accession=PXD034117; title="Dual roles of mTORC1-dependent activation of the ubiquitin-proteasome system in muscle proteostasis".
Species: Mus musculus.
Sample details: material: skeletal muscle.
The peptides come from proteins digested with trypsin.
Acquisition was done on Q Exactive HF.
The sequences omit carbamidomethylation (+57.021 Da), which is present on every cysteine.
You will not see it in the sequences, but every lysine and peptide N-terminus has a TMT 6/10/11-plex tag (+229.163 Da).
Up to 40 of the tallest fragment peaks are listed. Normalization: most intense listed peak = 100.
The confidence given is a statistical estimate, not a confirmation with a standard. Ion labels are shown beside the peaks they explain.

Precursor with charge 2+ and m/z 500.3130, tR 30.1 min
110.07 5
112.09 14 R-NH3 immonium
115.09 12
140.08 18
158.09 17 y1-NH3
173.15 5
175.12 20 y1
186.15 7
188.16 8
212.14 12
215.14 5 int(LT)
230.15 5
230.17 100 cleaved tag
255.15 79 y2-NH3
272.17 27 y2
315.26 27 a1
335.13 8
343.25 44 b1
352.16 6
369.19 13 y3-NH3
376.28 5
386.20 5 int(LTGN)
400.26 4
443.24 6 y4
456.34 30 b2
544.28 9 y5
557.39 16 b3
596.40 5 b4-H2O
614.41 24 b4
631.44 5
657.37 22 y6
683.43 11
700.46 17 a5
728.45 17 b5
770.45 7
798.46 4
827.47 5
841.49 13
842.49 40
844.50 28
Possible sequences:
  ILTGNPR (high)
Modified residues: only the fixed ones; Explained intensity: 71%; Neutral mass: 998.611 Da